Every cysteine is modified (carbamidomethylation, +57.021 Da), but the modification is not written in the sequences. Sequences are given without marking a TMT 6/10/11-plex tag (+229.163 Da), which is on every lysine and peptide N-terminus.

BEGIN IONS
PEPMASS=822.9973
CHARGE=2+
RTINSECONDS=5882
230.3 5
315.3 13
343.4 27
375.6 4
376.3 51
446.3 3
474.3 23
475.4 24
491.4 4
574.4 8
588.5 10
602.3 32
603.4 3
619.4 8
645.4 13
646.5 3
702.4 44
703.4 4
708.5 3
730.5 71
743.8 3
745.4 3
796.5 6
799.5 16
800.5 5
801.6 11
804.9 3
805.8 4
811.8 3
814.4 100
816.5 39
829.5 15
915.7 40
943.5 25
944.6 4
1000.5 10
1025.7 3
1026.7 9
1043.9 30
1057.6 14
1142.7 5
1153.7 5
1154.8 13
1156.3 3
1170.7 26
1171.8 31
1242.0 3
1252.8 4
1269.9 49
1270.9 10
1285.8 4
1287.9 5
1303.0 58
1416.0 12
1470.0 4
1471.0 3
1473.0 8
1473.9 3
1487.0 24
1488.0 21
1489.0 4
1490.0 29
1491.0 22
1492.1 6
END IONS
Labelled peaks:
814.4 p-H2O^2+
730.5 b4
1303.0 y10
376.3 y1
1269.9 b10
702.4 y5
915.7 y7
816.5 y6
602.3 b3
1171.8 y9
1043.9 y8
343.4 b1
1170.7 b9
943.5 b6
475.4 y2
474.3 b2
799.5 y6-NH3
829.5 b5
1057.6 b8
315.3 a1
645.4 y4
1154.8 y9-NH3
801.6 a5
588.5 y3
1000.5 b7
1270.9 b10 iso1
1026.7 y8-NH3
574.4 a3
800.5 y6-NH3 iso1
1142.7 a9
1285.8 y10-NH3
1252.8 b10-NH3
944.6 b6 iso1
703.4 y5 iso1
446.3 a2
1025.7 y8-H2O
646.5 y4 iso1
603.4 b3 iso1
Best match: IMQQVNGGLVK (99%)
Modifications: only the fixed ones
Elemental formula: C67[13C]8H131N17[15N]2O19S
Calculated monoisotopic mass: 1643.9798 Da
Explained intensity: 81%
Backbone bonds with an ion: 10 of 10
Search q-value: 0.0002
Organism: Paratrimastix pyriformis
Neutral mass: 1643.980 Da
Residues the ladder does not order: none

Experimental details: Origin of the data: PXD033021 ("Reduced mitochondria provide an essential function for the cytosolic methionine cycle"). Sample source (organism): Paratrimastix pyriformis. Recorded for this sample: material: cells; tmt channels: differential centrifugation subcellular fractions (LOPIT). Peptides were generated by digestion with trypsin. The peptide ions were fragmented by CID; the mass spectrometer was Orbitrap Fusion. Fragment masses are of low resolution, good to about 0.5 m/z.